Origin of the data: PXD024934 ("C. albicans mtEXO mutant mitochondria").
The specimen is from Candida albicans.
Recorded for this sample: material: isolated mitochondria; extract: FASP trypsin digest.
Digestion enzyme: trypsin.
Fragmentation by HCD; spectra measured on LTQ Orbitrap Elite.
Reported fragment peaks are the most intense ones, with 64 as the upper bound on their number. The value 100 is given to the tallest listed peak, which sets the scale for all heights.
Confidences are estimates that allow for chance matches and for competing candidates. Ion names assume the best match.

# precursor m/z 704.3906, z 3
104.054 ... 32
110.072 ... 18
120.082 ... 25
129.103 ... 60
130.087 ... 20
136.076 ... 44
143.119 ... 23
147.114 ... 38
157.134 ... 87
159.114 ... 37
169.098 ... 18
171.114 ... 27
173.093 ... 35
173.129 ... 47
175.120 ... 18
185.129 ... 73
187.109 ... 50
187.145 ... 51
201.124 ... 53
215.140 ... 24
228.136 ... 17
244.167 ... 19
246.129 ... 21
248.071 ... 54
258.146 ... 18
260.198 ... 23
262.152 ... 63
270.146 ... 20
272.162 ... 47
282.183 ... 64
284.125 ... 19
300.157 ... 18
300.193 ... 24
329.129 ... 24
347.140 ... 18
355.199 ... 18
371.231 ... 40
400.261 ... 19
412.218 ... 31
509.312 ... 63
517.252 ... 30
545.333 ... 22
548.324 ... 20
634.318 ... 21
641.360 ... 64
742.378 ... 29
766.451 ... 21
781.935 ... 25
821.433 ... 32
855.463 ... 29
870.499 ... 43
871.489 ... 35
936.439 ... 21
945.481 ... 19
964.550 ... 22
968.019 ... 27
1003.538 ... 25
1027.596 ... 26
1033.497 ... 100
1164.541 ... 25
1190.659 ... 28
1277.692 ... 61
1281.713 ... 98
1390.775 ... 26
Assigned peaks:
m/z 129.103: y1-H2O
m/z 130.087: y1-NH3
m/z 147.114: y1
m/z 159.114: a2
m/z 169.098: b2-H2O
m/z 187.109: b2
m/z 258.146: internal AVS
m/z 260.198: y2
m/z 272.162: internal SLA
m/z 282.183: b3-H2O
m/z 284.125: internal PAD
m/z 300.193: b3
m/z 329.129: internal VSC(+57.02)-H2O
m/z 347.140: internal VSC(+57.02)
m/z 371.231: b4
m/z 545.333: y5
m/z 641.360: y12^2+
m/z 821.433: y15^2+
m/z 870.499: y8
m/z 1281.713: y12
Suggested sequence: VSLAVSC(+57.02)IPADKPLDGEVLK (0.90)
Mods: carbamidomethylation on C7 | Molecular formula: C93H159N23O30S | Cleavages seen: 9 of 19 | Protein match: Pentafunctional AROM polypeptide (ARO1, Q5AME2) | Residues: 1453-1472 | Organism: Candida albicans | Order not fixed by the main ion series: V1-S2, S6-I8, P9-K12, P13-D15, G16-V18